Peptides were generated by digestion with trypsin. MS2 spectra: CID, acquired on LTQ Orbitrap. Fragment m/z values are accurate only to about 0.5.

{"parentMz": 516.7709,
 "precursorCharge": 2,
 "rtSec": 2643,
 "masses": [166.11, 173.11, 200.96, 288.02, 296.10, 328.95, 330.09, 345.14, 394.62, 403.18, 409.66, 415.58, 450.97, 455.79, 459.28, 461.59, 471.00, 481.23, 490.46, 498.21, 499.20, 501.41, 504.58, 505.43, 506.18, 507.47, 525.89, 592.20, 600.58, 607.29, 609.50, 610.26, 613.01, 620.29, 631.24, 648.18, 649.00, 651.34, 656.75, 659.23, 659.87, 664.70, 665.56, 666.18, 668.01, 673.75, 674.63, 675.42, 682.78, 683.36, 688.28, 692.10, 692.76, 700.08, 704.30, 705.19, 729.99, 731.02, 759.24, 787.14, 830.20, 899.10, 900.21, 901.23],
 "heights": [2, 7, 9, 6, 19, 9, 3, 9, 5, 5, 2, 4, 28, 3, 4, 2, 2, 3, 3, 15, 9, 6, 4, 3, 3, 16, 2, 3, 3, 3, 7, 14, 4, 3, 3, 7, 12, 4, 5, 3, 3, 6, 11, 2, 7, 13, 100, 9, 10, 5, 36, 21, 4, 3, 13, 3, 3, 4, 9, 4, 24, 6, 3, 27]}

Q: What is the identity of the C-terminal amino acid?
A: L/I, that is, leucine or isoleucine.

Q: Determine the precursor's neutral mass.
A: Using (m/z − 1.00728) × 2, the mass is 1031.527 Da.

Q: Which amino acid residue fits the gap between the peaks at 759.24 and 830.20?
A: Between the peaks lies a gap of 70.96, matching alanine (A), for which the residue mass is 71.04.

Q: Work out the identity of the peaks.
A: b6 688.28 | b9 901.23 | b8 830.20 | precursor-H2O²⁺ 507.47 | y7 704.30 | b7 759.24 | b3 328.95 | y4 345.14 | y7+i 705.19 | y6 607.29

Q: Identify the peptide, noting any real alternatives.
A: SQLPDFAAAL (almost certain, 98%)

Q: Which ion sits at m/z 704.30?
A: The peak at m/z 704.30 is the ion y7, which here means the last 7 residues (PDFAAAL), charge 1+.